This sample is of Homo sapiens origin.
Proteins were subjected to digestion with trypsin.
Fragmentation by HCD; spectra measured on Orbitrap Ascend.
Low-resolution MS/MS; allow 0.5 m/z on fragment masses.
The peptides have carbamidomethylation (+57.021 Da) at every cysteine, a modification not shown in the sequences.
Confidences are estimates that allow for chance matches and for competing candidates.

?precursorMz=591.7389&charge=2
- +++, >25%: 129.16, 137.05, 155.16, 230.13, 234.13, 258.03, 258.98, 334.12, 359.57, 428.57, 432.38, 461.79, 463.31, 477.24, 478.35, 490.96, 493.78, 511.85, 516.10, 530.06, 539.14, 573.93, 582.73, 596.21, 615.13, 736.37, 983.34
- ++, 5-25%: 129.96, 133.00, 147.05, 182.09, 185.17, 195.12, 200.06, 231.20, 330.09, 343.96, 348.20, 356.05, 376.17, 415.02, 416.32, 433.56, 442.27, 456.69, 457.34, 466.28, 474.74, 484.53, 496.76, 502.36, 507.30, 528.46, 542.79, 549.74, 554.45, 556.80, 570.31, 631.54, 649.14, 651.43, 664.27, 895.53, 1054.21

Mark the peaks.
185.17 (y1 +R[Label:13C(6)15N(4)]) | 348.20 (y2 +Y) | 477.24 (y3 +E) | 649.14 (y5 +GD) | 736.37 (y6 +S) | 983.34 (y8 +SC) | 200.06 (b2 +QA) | 330.09 (y2-H2O) | 182.09 (b2-H2O) | 516.10 (b5-H2O) | 582.73 (parent-H2O²⁺)

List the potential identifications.
QASCSGDEYR[Label:13C(6)15N(4)] - 0.99

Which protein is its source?
Phosphoacetylglucosamine mutase (PGM3, O95394), residues 197 to 206.

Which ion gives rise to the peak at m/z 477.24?
That's y3 at m/z 477.24, in other words the last 3 residues (EYR), charge 1+.

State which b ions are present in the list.
b2.

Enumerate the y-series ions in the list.
y1, y2, y3, y5, y6 and y8.